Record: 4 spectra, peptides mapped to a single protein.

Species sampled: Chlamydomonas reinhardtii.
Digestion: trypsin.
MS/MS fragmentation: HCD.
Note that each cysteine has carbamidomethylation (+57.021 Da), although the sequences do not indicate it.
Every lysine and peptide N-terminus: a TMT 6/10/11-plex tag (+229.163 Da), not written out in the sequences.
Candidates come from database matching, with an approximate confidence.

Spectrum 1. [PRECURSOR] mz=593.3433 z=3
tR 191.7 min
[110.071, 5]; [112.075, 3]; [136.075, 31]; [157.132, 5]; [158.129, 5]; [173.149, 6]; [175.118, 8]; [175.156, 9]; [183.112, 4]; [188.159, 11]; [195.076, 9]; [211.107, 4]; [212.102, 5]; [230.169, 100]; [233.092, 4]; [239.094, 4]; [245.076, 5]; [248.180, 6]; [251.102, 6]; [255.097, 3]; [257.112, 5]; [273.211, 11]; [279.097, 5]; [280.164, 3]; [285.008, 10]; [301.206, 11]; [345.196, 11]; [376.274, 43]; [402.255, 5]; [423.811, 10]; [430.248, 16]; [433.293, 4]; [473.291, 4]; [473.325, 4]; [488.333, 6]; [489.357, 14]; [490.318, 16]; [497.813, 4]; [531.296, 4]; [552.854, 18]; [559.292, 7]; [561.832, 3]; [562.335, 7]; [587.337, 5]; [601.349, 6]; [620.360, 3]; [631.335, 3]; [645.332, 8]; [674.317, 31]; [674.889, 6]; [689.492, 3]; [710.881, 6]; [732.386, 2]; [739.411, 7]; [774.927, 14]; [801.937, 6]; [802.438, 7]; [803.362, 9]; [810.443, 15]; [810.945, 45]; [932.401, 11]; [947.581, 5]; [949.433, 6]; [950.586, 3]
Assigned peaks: cleaved tag = 230.17, a1 = 273.21, b1 = 301.21, y1 = 376.27, a2 = 402.26, y3^2 = 423.81, b2 = 430.25, y4^2 = 488.33, y2 = 489.36, a3 = 531.30, y5^2 = 552.85, b3 = 559.29, p-H2O^3 = 587.34, b7^2 = 645.33, b4 = 674.32, y7^2 = 674.89, y8^2 = 739.41, b5 = 803.36, b6 = 932.40
Top candidate: AEEDEEKLK
Posterior probability: 0.99
Competing matches: none in contention

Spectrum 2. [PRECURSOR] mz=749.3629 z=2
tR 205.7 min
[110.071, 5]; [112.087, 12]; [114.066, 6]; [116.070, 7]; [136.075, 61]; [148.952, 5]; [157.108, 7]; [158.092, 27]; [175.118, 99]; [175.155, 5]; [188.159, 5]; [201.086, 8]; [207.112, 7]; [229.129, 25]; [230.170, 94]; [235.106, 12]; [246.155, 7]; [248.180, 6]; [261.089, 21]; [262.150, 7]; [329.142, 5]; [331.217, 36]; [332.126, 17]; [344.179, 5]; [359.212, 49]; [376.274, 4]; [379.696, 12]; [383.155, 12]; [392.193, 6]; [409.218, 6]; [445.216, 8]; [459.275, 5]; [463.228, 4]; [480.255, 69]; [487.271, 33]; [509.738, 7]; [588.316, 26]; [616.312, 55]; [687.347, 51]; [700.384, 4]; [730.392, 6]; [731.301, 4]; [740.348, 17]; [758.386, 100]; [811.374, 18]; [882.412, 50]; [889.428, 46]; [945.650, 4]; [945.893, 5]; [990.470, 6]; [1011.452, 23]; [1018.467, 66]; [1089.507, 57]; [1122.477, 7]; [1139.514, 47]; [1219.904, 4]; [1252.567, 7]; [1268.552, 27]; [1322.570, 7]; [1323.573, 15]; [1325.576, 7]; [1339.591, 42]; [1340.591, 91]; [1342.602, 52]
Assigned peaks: R-NH3 immonium = 112.09, Y immonium = 136.08, y1-H2O = 157.11, y1-NH3 = 158.09, y1 = 175.12, EA internal = 201.09, AY-CO internal = 207.11, y2-NH3 = 229.13, cleaved tag = 230.17, AY internal = 235.11, y2 = 246.16, ME internal = 261.09, QEA internal = 329.14, a1 = 331.22, AME internal = 332.13, b1 = 359.21, y3-NH3 = 392.19, y3 = 409.22, a2 = 459.28, y4-NH3 = 463.23, y4 = 480.26, b2 = 487.27, a3 = 588.32, b3 = 616.31, b4 = 687.35, a5 = 730.39, b5 = 758.39, y7 = 811.37, y8 = 882.41, b6 = 889.43, a7 = 990.47, y9 = 1011.45, b7 = 1018.47, b8 = 1089.51, y10-NH3 = 1122.48, y10 = 1139.51, b9 = 1252.57
Top candidate: EQEAAMEAYAR
Posterior probability: 0.99
Competing matches: none in contention

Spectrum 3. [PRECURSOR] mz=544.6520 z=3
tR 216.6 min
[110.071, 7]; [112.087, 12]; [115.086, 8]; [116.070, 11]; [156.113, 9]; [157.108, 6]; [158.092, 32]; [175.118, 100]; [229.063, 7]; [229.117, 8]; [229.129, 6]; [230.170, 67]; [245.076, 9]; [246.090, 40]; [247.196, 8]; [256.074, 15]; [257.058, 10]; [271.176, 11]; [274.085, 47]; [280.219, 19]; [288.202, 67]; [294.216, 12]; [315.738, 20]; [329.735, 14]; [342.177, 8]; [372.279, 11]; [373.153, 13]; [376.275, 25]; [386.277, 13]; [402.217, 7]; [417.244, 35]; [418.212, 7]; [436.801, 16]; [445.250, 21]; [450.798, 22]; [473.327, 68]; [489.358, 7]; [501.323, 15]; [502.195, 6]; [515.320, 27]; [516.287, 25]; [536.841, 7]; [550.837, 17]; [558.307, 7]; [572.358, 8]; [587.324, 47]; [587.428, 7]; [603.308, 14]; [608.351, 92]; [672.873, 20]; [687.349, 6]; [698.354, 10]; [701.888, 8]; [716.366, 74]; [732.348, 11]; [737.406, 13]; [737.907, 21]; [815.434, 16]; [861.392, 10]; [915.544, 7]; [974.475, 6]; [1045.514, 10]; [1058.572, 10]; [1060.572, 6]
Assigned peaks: R-NH3 immonium = 112.09, y1-H2O = 157.11, y1-NH3 = 158.09, y1 = 175.12, cleaved tag = 230.17, y2-NH3 = 271.18, y2 = 288.20, b1^2 = 294.22, b2^2 = 329.74, b3^2 = 386.28, y3 = 417.24, b4^2 = 450.80, b5^2 = 515.32, b6^2 = 550.84, b1 = 587.43, y5 = 603.31, b7^2 = 608.35, b8^2 = 672.87, y6 = 732.35, y7 = 861.39, y8 = 974.48, y9 = 1045.51
Top candidate: KALEEADELR
Posterior probability: 0.99
Competing matches: none in contention

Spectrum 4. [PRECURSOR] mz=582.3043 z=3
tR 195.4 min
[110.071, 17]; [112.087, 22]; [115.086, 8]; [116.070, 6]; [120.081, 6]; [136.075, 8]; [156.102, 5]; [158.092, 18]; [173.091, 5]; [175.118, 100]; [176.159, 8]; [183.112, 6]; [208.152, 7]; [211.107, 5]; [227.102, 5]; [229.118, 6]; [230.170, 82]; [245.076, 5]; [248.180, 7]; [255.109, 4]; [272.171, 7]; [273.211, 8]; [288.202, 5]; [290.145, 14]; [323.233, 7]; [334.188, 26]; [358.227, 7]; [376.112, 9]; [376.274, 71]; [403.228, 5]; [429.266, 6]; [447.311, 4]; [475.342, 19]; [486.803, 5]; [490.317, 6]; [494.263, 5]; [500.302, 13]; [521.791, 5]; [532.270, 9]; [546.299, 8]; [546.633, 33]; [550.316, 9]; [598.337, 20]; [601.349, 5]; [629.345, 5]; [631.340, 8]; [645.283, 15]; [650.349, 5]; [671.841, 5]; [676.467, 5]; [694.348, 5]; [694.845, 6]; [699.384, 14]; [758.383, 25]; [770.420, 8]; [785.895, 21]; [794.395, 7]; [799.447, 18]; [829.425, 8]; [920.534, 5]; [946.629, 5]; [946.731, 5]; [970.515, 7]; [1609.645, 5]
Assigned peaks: R-NH3 immonium = 112.09, y1-NH3 = 158.09, y1 = 175.12, cleaved tag = 230.17, y2 = 290.15, b1 = 358.23, y3 = 403.23, b2 = 429.27, y8^2 = 494.26, b3 = 500.30, y4 = 532.27, a4 = 601.35, b4 = 629.35, y5 = 631.34, b10^2 = 671.84, y12^2 = 694.35, y12^2 13C = 694.85, b5 = 758.38, y6-NH3 = 770.42, b12^2 = 785.90, b6 = 829.43
Top candidate: QAAEEAERVELDR
Posterior probability: 0.99
Competing matches: none in contention

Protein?
Trichohyalin-plectin-homology domain-containing protein (CHLRE_02g078550v5, A0A2K3E0E3).

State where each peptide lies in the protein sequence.
QAAEEAERVELDR (64-76), KALEEADELR (202-211), EQEAAMEAYAR (248-258), AEEDEEKLK (371-379).

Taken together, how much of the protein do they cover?
The coverage comes to 43 of 462 residues, or 9%.